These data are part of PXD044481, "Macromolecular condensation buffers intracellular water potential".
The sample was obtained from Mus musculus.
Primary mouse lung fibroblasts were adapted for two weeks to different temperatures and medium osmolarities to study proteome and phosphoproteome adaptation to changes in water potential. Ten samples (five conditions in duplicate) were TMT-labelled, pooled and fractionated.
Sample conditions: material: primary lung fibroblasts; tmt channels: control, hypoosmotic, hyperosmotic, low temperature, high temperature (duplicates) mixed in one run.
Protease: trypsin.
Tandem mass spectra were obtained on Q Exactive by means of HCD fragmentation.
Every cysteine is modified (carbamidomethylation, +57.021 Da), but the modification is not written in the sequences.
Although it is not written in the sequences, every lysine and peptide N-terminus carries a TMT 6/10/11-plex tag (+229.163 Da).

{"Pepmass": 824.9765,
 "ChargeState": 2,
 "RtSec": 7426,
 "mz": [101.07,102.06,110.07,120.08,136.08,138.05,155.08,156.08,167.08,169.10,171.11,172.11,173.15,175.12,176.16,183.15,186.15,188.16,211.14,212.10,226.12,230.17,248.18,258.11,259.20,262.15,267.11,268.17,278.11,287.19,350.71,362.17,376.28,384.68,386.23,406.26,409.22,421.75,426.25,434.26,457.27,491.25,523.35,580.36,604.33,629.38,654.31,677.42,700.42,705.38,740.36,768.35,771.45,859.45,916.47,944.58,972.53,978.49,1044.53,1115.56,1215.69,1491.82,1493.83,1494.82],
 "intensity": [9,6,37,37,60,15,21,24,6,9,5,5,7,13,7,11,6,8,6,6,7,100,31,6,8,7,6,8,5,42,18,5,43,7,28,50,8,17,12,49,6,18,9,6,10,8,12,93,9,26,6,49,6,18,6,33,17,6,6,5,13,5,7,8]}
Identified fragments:
- 376.28: y1+ +K
- 523.35: y2+ +F
- 580.36: y3+ +G
- 677.42: y4+ +P
- 944.58: y7+ +PGL
- 1215.69: y10+ +P(+15.99)GT
- 287.19: b1+ +G
- 434.26: b2+ +F
- 604.33: b4+ +P(+15.99)G
- 705.38: b5+ +T
- 859.45: b7+ +PG
- 972.53: b8+ +L
- 259.20: a1+
- 406.26: a2+
- 268.17: internal-PGL
- 120.08: F immonium
- 230.17: whole tag
Likeliest peptide: GFP(+15.99)GTPGLPGFK
Chance of being right: 0.75
Close rivals: anything else (confidence 0.25)